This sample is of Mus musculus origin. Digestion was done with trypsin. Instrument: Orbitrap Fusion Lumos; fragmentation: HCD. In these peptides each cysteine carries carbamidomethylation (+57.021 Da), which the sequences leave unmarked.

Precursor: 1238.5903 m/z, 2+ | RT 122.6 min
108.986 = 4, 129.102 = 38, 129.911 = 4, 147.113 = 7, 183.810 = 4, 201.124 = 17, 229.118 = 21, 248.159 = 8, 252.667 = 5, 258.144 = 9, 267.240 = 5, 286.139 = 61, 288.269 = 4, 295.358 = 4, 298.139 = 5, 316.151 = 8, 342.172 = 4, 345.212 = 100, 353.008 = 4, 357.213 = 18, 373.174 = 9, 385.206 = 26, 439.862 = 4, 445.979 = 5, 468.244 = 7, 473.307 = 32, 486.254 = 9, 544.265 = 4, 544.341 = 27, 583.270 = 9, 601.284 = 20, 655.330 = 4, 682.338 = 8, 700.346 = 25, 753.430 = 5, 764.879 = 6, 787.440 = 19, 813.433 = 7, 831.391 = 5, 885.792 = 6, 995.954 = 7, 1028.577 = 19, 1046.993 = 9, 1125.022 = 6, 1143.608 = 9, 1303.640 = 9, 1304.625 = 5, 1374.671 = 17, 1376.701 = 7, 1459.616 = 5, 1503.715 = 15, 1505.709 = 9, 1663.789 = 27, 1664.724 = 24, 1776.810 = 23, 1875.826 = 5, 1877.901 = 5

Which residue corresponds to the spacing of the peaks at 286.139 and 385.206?
Gap: 99.067 | Match: valine (V) | Residue mass: 99.068

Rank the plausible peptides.
DLGVTDVLCEACDQLGWAKPTK (0.99)

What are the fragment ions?
y1 = 147.11 | y2 = 248.16 | y3 = 345.21 | y4 = 473.31 | y5 = 544.34 | y7 = 787.44 | y9 = 1028.58 | y10 = 1143.61 | y11 = 1303.64 | y12 = 1374.67 | y13 = 1503.72 | y15 = 1776.81 | y17++ = 995.95 | b2 = 229.12 | b3 = 286.14 | b4 = 385.21 | b5 = 486.25 | b6 = 601.28 | b7 = 700.35 | b8 = 813.43 | y1-H2O = 129.10 | b5-H2O = 468.24 | b6-H2O = 583.27 | b7-H2O = 682.34 | a2 = 201.12 | a3 = 258.14 | a4 = 357.21 | int(VTD-H2O) = 298.14 | int(VTD) = 316.15

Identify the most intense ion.
Peak m/z 345.212 -> y3: the last 3 residues (PTK), charge 1+.

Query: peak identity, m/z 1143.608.
The ion y10 gives the peak at m/z 1143.608; it corresponds to the last 10 residues (DQLGWAKPTK), charge 1+.

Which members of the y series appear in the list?
y1, y2, y3, y4, y5, y7, y9, y10, y11, y12, y13, y15 and y17.